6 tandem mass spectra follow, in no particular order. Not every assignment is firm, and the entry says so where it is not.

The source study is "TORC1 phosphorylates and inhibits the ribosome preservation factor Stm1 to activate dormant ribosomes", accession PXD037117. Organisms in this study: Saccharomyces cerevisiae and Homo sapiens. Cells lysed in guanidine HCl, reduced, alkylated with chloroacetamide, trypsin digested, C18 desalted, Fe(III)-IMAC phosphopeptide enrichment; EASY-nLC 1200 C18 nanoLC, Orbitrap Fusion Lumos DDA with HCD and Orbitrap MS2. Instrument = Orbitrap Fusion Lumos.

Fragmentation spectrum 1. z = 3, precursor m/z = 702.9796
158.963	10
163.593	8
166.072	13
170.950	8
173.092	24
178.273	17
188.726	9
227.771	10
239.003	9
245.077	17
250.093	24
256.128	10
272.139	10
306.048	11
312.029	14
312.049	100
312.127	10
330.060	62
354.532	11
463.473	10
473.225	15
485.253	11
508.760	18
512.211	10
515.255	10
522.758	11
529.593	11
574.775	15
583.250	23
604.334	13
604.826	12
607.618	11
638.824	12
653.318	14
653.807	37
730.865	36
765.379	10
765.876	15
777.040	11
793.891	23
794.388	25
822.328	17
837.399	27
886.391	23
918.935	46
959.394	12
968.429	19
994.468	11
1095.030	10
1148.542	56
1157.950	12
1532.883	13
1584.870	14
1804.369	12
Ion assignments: nothing assigned
Sequence: none found

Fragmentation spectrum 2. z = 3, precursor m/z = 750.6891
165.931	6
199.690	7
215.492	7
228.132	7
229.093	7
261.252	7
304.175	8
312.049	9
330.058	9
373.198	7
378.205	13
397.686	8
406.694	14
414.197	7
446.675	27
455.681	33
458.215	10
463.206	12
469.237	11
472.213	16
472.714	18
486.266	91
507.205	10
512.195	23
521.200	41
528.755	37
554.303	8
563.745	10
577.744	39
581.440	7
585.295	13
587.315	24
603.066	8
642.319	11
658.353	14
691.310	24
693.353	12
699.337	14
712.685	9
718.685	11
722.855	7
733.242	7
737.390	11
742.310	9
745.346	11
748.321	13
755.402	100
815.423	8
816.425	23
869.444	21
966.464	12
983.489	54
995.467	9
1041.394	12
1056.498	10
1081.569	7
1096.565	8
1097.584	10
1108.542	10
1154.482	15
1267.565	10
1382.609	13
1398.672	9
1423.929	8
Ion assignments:
ion	m/z
y4	486.266
y5	587.315
y6	658.353
y7	755.402
y7^2+	378.205
y8	869.444
y9	983.489
y10	1096.565
b2	304.175
b7^2+	455.681
b8	1041.394
b8^2+	521.200
b9	1154.482
b9^2+	577.744
b10	1267.565
b11^2+	691.310
b12^2+	748.321
y4-17	469.237
y7-18	737.390
y9-17	966.464
b3-98	373.198
b7-98^2+	406.694
b7-18^2+	446.675
b8-98^2+	472.213
b8-18^2+	512.195
b9-98	1056.498
b9-98^2+	528.755
b10-98^2+	585.295
b11-98^2+	642.319
b12-98^2+	699.337
internal-IN	228.132
internal-NN	229.093
b8-98^2+ M+1	472.714
y10 M+1	1097.584
Sequence: RFS[+79.9663]QHSSMLINNPATPNQK
Estimated probability: 55%
Other contenders: RFSQHS[+79.9663]SMLINNPATPNQK (confidence 30%); RFSQHSS[+79.9663]MLINNPATPNQK (confidence 15%)

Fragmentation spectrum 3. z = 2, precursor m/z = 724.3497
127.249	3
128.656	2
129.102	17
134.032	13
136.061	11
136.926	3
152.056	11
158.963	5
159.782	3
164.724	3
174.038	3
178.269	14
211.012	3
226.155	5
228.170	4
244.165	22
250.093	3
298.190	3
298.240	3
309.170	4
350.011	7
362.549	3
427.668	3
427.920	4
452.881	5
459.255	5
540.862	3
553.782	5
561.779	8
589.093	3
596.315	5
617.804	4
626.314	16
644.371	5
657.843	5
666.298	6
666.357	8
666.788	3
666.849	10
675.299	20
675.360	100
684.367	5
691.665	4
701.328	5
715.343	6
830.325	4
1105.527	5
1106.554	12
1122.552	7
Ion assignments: nothing assigned
Sequence: no confident match

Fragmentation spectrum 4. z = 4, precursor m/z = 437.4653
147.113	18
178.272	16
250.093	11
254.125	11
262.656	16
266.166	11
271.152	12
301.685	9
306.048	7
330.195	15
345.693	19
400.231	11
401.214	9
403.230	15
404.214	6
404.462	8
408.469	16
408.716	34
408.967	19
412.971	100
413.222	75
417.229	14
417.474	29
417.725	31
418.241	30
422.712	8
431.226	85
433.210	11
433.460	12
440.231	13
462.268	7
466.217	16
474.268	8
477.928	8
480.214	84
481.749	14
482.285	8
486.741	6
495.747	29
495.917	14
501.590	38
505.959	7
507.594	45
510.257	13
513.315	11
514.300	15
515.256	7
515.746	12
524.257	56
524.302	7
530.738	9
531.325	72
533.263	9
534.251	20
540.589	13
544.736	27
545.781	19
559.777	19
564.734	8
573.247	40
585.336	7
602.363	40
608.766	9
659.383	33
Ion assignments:
ion	m/z
y1	147.113
y3	418.241
y4	531.325
y4^2+	266.166
y5	602.363
y5^2+	301.685
y6	659.383
y6^2+	330.195
b2	271.152
b4	524.302
b4^2+	262.656
b8^2+	480.214
b9^2+	544.736
b10^2+	573.247
b11^2+	608.766
b14^3+	534.251
y3-18	400.231
y3-17	401.214
y4-18	513.315
y4-17	514.300
y5-17	585.336
b2-17	254.125
b6-98^2+	345.693
b8-98^2+	431.226
b9-98^2+	495.747
b10-98^2+	524.257
b10-17^2+	564.734
b11-98^2+	559.777
precursor-98^4+	412.971
precursor-17^4+	433.210
precursor-98^4+ M+1	413.222
precursor-17^4+ M+1	433.460
Sequence: NRPRPS[+79.9663]GNEGAIRDK
Estimated probability: 99%
Elemental formula: C67H116N27O26P | Explained intensity: 66% | Backbone bonds with an ion: 8 of 14

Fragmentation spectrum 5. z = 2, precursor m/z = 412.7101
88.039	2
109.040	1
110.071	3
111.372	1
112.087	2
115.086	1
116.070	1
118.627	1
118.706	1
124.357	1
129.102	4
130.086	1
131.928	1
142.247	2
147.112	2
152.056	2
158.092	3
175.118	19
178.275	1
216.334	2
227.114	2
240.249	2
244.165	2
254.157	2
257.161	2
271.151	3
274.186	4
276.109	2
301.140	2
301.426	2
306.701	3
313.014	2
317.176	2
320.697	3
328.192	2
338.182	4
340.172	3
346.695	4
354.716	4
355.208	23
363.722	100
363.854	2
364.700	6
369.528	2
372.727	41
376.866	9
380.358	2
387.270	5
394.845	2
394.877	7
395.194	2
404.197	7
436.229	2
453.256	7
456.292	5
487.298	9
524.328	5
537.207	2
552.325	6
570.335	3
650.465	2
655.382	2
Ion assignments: nothing assigned
Sequence: unidentified

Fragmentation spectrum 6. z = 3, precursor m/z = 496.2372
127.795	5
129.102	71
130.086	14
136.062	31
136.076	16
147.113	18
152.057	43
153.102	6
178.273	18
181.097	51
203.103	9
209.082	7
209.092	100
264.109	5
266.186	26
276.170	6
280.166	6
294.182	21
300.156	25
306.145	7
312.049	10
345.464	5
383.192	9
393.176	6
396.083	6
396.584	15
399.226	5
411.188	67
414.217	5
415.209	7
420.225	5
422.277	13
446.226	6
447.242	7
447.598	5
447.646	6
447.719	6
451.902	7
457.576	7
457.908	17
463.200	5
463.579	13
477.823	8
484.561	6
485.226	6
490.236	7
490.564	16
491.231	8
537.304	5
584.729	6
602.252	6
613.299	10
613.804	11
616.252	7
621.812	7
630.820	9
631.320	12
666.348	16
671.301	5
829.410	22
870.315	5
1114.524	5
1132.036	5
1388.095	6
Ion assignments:
ion	m/z
y1	147.113
y3	422.277
y4	537.304
y5	666.348
y6	829.410
y6^2+	415.209
b6^2+	411.188
y1-18	129.102
y1-17	130.086
y10-98^2+	630.820
b9-98	1114.524
b10-98^2+	621.812
precursor-98^3+	463.579
precursor-18^3+	490.236
precursor-17^3+	490.564
Y immonium	136.076
y10-98^2+ M+1	631.320
Sequence: KS[+79.9663]SFKYEDFKK
Estimated probability: 65%
Other contenders: KSS[+79.9663]FKYEDFKK (confidence 30%)